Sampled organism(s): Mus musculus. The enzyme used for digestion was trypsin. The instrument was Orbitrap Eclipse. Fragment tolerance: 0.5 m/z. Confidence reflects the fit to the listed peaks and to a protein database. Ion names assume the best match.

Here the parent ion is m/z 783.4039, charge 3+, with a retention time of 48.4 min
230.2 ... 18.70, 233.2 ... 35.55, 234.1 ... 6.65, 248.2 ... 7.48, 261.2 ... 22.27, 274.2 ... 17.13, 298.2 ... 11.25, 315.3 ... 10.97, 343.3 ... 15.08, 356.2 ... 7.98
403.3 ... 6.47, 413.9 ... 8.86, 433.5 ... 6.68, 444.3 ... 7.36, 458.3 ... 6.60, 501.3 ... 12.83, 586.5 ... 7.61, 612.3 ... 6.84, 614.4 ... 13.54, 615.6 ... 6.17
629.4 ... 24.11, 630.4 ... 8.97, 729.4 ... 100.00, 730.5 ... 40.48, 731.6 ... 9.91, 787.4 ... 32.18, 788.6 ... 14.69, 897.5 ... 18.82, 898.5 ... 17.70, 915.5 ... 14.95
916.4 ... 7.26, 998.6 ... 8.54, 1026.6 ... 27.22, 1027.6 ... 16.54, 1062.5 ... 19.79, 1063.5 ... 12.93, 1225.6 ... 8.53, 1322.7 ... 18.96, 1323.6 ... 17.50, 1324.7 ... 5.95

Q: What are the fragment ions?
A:
ion	m/z
y(2)	274.2
y(3)	403.3
y(5)	629.4
y(7)	787.4
y(8)	915.5
y(8)^2	458.3
y(9)	1062.5
y(10)	1225.6
y(11)	1322.7
b(1)	343.3
b(2)	444.3
b(3)	501.3
b(4)	614.4
b(5)	729.4
b(6)^2	413.9
b(8)	1026.6
y(5)-NH3	612.3
a(4)	586.5
a(8)	998.6
y(5)^2 or a(1)	315.3
b(7) or y(8)-H2O	897.5
b(4) 13C	615.6
y(5) 13C	630.4
y(8) 13C	916.4
b(8) 13C	1027.6
y(9) 13C	1063.5
y(11) 13C	1323.6

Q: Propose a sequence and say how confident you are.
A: {"[+229.1629]-ITGLDPAEPYFQGTPEEVR": 0.99}

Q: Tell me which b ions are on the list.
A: b1, b2, b3, b4, b5, b6 and b8.

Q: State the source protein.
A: Pancreatic triacylglycerol lipase (Pnlip, Q6P8U6), residues 189 to 207.

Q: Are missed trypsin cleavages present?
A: No missed sites.